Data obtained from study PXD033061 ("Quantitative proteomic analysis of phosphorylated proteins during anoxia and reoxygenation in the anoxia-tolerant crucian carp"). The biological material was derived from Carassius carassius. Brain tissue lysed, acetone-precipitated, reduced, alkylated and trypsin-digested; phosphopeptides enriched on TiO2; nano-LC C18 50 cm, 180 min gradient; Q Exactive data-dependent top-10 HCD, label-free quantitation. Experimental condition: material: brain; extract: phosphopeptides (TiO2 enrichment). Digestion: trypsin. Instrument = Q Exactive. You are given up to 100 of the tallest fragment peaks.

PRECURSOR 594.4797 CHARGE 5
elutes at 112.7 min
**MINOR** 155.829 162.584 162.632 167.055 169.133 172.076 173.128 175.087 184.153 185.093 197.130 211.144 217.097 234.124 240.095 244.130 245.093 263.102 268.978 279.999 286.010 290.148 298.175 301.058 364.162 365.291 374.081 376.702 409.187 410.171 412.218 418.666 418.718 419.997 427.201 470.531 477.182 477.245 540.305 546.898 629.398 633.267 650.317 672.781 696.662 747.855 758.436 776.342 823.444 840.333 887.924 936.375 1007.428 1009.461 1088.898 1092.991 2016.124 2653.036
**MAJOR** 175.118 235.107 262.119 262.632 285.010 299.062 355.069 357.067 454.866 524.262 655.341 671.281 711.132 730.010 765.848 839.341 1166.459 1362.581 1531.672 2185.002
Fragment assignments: 175.12 is y1, 290.15 is y2, 427.20 is y3, 524.26 is y4, 262.63 is y4^2+, 776.34 is y6, 936.38 is y7, 1166.46 is y9, 633.27 is y10^2+, 1362.58 is y11, 454.87 is y11^3+, 765.85 is y13^2+, 696.66 is y18^3+, 2185.00 is y19, 1092.99 is y19^2+, 263.10 is b2, 410.17 is b3, 671.28 is b5, 409.19 is y3-H2O, 672.78 is y11-H2O^2+, 245.09 is b2-H2O, 235.11 is a2, 169.13 is int PV-CO, 197.13 is int PV, 211.14 is int LP, 234.12 is int FN-CO, 244.13 is int KD, 262.12 is int FN, 298.18 is int PLS, 412.22 is int PLSN, 655.34 is int PLSNKD
Proposed sequence: DFFNFLPLSNKDPAPVTEC[Carbamidomethyl]HDPHDR [confident]
Modifications: carbamidomethylation on C19 | Formula: C132H190N36O41S | Precursor error: +0.4 ppm | Backbone bonds with an ion: 15 of 24 | Protein match: Propionyl-CoA carboxylase beta chain, mitochondrial (pccb, A0A6P6JS98) | Precursor neutral mass: 2967.362 Da